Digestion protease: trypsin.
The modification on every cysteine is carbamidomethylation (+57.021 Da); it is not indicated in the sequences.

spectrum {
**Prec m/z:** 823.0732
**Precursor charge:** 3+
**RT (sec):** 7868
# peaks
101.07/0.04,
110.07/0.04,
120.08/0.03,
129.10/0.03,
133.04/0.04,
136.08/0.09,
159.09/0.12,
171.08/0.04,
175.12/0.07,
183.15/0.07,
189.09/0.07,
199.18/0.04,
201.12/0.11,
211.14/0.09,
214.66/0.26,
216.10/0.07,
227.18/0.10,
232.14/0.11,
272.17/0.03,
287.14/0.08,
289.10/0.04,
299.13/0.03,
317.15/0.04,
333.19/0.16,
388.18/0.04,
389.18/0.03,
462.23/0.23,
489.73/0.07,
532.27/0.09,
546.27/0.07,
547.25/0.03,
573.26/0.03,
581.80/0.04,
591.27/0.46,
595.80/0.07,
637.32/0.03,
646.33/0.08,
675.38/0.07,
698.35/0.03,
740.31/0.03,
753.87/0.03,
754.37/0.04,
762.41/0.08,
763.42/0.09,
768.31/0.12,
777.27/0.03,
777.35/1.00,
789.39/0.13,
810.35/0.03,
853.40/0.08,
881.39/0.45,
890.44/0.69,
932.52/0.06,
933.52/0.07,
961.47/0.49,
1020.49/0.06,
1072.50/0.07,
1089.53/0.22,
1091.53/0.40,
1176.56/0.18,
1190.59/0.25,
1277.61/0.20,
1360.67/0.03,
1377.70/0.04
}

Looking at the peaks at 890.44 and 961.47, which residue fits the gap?
Observed difference: 71.03. Matching residue: alanine (A). Residue mass: 71.04.

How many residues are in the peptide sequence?
Peptide length = 22 residues.

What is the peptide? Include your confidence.
AGCNEVHLPIVTSQALWEETGR
Estimated confidence: 99%

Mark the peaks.
101.07 is a2; 110.07 is imm H; 133.04 is imm C(cam); 159.09 is imm W; 171.08 is TS-H2O internal; 175.12 is y1; 183.15 is LP-CO internal; 189.09 is TS internal; 201.12 is VT internal; 211.14 is LP internal; 216.10 is SQ internal; 232.14 is y2; 287.14 is y5-H2O++; 289.10 is b3; 299.13 is TSQ-H2O internal; 317.15 is TSQ internal; 333.19 is y3; 388.18 is TSQA internal; 389.18 is y6++; 462.23 is y4; 489.73 is b9++; 546.27 is b10++; 573.26 is y5-H2O; 591.27 is y5; 595.80 is b11++; 637.32 is b12-H2O++; 646.33 is b12++; 740.31 is a7; 753.87 is b14++; 754.37 is b14++ iso1; 768.31 is b7; 777.35 is y6; 789.39 is b15++; 853.40 is a8; 881.39 is b8; 890.44 is y7; 961.47 is y8; 1072.50 is y9-NH3; 1089.53 is y9; 1091.53 is b10; 1176.56 is y10; 1190.59 is b11; 1277.61 is y11; 1360.67 is b13-H2O

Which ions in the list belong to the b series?
b3, b7, b8, b9, b10, b11, b12, b14 and b15.

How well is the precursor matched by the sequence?
Calculation gives m/z 823.0727, hence an error of +0.7 ppm.

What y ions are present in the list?
y1, y2, y3, y4, y5, y6, y7, y8, y9, y10 and y11.

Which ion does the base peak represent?
m/z 777.35 is identified as y6, representing the last 6 residues (WEETGR), charge 1+.